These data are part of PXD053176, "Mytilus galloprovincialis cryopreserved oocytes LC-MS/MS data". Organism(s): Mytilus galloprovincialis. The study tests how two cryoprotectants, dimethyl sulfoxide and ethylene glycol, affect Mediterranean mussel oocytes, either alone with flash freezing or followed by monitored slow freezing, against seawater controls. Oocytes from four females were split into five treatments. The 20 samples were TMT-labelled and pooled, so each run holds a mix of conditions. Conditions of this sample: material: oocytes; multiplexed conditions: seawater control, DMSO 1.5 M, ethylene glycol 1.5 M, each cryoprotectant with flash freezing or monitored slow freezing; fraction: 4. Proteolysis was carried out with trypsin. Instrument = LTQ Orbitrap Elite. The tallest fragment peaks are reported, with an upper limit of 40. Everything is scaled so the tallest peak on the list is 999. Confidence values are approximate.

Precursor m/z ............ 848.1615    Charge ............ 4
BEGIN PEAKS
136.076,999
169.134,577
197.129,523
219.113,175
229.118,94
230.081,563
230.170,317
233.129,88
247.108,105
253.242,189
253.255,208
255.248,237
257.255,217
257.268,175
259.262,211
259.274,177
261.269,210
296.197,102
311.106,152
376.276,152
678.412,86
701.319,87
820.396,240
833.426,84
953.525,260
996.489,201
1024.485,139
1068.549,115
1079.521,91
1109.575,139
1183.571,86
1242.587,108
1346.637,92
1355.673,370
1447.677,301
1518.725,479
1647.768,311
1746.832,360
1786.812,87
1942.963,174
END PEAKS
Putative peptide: YM(+15.99)STQQRPYYLPVVEATYDDEEYRK(+229.16)
Match probability: 90%
Close rivals: none found
Modified residues: oxidation on M2 and a TMT 6/10/11-plex tag on K25 | Mass error: +1.3 ppm | Bond coverage: 10 of 24 | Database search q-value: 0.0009 | Source protein: Hemicentin (MGAL_10B047027, A0A8B6FU41) | Position in protein: 2731-2755 | Taxon: Mytilus galloprovincialis | Measured neutral mass: 3388.617 Da | Residues whose order the peaks leave open: Y1-M2, S3-L11, P12-V13, A16-T17, E21-R24
Marked peaks: 136.076 (imm. Y) | 230.170 (tag ion) | 247.108 (b2-CH4SO) | 296.197 (PVV internal) | 311.106 (b2) | 376.276 (y1) | 678.412 (y3-NH3) | 953.525 (y5) | 1068.549 (y6) | 1183.571 (y7) | 1346.637 (y8) | 1447.677 (b11) | 1518.725 (y10) | 1647.768 (y11) | 1746.832 (y12)